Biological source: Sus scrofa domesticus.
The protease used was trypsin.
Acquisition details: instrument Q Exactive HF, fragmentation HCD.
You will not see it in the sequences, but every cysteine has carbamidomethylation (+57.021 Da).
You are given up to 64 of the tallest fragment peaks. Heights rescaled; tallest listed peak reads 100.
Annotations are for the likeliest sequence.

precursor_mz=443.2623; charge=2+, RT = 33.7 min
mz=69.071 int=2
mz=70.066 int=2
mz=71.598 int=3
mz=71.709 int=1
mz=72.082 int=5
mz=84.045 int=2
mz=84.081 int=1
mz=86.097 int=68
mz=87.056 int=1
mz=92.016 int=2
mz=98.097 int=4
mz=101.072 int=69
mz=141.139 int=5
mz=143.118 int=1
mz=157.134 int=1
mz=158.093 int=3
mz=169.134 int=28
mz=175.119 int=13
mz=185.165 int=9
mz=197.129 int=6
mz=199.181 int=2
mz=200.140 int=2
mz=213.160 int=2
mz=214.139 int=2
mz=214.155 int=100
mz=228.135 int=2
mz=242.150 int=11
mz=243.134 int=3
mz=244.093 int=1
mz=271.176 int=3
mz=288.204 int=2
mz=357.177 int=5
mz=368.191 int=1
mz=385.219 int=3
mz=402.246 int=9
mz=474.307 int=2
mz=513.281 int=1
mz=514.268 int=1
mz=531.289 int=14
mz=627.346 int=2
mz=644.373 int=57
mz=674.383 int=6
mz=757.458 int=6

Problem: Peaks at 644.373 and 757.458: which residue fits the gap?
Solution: The step is 113.085; leucine or isoleucine (L/I) has residue mass 113.084 and matches it.

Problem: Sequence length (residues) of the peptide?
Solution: The peptide has 8 residues.

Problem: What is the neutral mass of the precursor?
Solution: 884.510 Da, calculated as (m/z − 1.00728) × 2.

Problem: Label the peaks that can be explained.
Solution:
m/z 175.119: y1 +R
m/z 288.204: y2 +I
m/z 531.289: y4 +DQ
m/z 644.373: y5 +L
m/z 757.458: y6 +L
m/z 242.150: b3 +GAL
m/z 158.093: y1-17
m/z 271.176: y2-17
m/z 513.281: y4-18
m/z 627.346: y5-17
m/z 101.072: a2
m/z 214.155: a3
m/z 244.093: internal DQ
m/z 357.177: internal LDQ
m/z 84.045: imm(Q-17)
m/z 86.097: imm(L/I)

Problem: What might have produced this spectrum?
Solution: {"GALLDQIR": "probable"}

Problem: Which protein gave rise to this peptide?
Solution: Actin nucleation-promoting factor WAS (WAS, A0A0B8RT02), residues 430 to 437.

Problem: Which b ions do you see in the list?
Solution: b3.

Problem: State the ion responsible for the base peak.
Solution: Assignment for m/z 214.155: a3, i.e. the first 3 residues (GAL), charge 1+, minus CO.

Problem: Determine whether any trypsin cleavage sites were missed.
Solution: The peptide contains none.